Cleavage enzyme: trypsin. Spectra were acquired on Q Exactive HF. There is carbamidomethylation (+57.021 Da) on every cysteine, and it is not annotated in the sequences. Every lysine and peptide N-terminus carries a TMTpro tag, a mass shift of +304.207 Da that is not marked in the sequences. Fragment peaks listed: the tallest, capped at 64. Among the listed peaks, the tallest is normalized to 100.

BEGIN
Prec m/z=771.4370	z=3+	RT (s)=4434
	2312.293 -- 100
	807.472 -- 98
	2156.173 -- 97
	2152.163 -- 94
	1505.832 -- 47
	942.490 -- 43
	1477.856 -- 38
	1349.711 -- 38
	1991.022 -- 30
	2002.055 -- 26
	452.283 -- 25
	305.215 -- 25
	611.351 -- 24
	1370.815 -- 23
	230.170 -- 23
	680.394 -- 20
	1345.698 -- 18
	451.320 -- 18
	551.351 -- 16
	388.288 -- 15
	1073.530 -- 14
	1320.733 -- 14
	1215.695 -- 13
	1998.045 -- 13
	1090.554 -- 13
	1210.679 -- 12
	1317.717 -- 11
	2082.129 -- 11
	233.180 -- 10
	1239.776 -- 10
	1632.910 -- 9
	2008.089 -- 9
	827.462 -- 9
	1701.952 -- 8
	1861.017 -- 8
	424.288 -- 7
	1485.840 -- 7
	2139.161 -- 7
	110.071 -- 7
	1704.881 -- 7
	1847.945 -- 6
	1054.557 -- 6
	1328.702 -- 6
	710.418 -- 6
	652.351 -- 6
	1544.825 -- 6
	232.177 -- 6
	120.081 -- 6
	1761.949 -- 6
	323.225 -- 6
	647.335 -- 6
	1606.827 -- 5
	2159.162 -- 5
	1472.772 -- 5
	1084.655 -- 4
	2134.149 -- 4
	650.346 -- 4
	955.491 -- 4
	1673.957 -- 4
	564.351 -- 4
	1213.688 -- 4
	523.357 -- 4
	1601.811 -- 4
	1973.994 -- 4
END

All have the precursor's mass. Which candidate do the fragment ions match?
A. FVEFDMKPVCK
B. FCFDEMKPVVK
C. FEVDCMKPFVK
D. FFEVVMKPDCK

Answer: A
For the b and y ions, the match counts are 18 for A, 3 for B, 5 for C and 7 for D.

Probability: 0.99
Labelled peaks:
mz,ion
451.320,y1 +K
611.351,y2 +C
710.418,y3 +V
807.472,y4 +P
1239.776,y5 +K
1370.815,y6 +M
1485.840,y7 +D
1632.910,y8 +F
1761.949,y9 +E
1861.017,y10 +V
452.283,b1 +F
551.351,b2 +V
680.394,b3 +E
827.462,b4 +F
942.490,b5 +D
1073.530,b6 +M
1505.832,b7 +K
1701.952,b9 +PV
424.288,a1
523.357,a2
1673.957,a9
2312.293,precursor
120.081,imm(F)
305.215,tag ion